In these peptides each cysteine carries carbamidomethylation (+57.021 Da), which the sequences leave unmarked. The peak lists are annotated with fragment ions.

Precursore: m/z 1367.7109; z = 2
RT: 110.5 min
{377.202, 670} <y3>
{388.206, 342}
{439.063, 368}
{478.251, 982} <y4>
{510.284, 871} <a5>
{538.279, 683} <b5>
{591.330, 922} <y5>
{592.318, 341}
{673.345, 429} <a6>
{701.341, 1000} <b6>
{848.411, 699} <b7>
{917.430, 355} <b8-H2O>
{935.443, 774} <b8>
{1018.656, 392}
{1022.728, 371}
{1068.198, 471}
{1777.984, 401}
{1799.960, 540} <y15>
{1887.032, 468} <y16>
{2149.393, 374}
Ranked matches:
1. VIGMHYFSPVDK(ac)MQLLEIITTEK (confidence 0.90)
Monoisotopic mass: 2733.4121 Da; Bonds covered: 7 of 22; Source protein: Trifunctional enzyme subunit alpha, mitochondrial (HADHA, P40939); Residues: 494-516; Organism: Homo sapiens

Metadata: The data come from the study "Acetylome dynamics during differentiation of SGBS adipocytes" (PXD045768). Source organism: Homo sapiens. Sample conditions: strain: SGBS; material: differentiating adipocytes (cells); treatment: adipogenic differentiation; extract: acetyl-lysine immunoaffinity enriched peptides. Proteins were cut into peptides with trypsin. These spectra were measured on Q Exactive HF.